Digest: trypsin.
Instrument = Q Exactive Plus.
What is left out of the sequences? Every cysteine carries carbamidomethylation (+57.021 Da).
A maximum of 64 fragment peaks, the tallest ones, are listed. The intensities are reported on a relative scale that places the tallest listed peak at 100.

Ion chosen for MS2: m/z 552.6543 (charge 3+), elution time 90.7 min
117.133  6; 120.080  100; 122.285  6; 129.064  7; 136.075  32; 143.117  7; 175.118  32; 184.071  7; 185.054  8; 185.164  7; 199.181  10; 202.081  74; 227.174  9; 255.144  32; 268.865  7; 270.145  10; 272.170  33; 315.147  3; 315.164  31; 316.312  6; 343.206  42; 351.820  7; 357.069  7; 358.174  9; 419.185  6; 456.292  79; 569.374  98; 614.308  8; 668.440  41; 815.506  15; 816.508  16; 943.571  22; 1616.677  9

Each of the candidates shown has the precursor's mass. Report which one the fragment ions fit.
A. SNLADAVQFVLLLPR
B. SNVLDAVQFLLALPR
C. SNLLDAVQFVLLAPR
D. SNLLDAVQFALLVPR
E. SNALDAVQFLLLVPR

C.

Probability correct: 0.99
Fragment assignments:
imm F: 120.080
y5: 569.374
y4: 456.292
b2: 202.081
y3: 343.206
y6: 668.440
y2: 272.170
y1: 175.118
y2-NH3: 255.144
b3: 315.164
y8: 943.571
y7: 815.506
internal LL-CO: 199.181
internal LL: 227.174
b2-NH3: 185.054
b6: 614.308
b2-H2O: 184.071